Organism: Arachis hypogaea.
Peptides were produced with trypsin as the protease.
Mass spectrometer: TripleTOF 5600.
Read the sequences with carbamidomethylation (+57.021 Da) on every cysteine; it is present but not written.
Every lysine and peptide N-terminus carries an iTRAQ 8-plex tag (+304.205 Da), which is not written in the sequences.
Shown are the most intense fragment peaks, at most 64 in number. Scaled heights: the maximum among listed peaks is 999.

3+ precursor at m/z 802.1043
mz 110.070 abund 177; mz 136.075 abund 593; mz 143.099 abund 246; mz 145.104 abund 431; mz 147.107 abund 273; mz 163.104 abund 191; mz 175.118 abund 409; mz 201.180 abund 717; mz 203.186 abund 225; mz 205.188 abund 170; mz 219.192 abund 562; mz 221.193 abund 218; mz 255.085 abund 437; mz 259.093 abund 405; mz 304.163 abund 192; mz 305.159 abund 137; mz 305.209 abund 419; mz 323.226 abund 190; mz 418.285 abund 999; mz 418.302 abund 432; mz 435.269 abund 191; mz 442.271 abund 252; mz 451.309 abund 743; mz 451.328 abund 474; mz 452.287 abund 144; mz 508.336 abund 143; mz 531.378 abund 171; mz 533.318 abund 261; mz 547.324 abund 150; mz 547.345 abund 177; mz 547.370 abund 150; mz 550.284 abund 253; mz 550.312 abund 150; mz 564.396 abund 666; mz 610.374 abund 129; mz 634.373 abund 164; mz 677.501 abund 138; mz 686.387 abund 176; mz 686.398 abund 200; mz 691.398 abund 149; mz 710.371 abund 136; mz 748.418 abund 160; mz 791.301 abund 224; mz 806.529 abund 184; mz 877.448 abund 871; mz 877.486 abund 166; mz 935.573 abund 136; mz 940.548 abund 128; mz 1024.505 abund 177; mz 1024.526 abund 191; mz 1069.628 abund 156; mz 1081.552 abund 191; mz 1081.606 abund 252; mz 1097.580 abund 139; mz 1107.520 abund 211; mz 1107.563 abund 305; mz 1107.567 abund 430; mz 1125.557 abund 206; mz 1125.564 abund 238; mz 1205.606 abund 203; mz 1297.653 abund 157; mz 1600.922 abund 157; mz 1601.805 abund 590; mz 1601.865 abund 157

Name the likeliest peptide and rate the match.
IESGGEFTVSSAEEIIK
Confidence: 0.99

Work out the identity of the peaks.
y2: 564.396
y4: 806.529
y5: 935.573
y7++: 547.324
b1: 418.302
b2: 547.345
b3: 634.373
b4: 691.398
b5: 748.418
b6: 877.448
b7: 1024.526
b8: 1125.564
y2-NH3: 547.370
b8-H2O: 1107.563
a8: 1097.580

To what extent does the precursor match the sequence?
Compared with the calculated m/z (802.1071), the error amounts to -3.5 ppm.

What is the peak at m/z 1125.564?
The identity of the m/z 1125.564 peak is b8: the first 8 residues (IESGGEFT), charge 1+.